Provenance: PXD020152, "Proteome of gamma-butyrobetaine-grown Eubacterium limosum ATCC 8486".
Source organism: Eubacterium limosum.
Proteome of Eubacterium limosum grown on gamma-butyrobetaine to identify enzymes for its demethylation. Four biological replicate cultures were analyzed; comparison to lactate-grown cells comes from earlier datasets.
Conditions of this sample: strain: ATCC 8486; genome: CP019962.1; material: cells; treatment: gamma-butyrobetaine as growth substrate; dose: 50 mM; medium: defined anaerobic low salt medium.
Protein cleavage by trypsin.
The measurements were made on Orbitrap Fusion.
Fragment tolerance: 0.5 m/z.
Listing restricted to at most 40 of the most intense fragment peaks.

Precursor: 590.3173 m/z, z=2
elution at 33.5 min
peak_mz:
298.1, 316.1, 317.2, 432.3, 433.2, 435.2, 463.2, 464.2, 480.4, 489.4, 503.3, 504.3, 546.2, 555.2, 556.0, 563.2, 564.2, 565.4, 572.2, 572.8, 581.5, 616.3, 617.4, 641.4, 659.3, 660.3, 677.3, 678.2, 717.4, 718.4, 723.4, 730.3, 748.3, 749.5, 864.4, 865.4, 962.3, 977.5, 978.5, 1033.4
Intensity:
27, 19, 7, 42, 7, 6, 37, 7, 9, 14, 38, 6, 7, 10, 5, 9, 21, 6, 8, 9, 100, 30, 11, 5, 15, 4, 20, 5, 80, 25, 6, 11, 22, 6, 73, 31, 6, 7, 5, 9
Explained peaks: 317.2 [y3], 432.3 [y4], 503.3 [y5], 616.3 [y6], 717.4 [y7], 864.4 [y8], 977.5 [y9], 489.4 [y9(2+)], 316.1 [b3], 463.2 [b4], 564.2 [b5], 677.3 [b6], 748.3 [b7], 962.3 [b9], 1033.4 [b10], 480.4 [y9-18(2+)], 298.1 [b3-18], 546.2 [b5-18], 659.3 [b6-18], 730.3 [b7-18], 435.2 [a4], 581.5 [precursor-18(2+)], 433.2 [y4 isotope], 464.2 [b4 isotope], 504.3 [y5 isotope], 565.4 [b5 isotope], 617.4 [y6 isotope], 660.3 [b6-18 isotope], 678.2 [b6 isotope], 718.4 [y7 isotope], 749.5 [b7 isotope], 865.4 [y8 isotope], 978.5 [y9 isotope]
Proposed peptide: DSLFTIADVAK
Assignment confidence: 99%
Modified residues: none | Error: +1.5 ppm | Intensity explained: 93% | Cleavages seen: 9 of 10 | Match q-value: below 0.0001 | Measured neutral mass: 1178.620 Da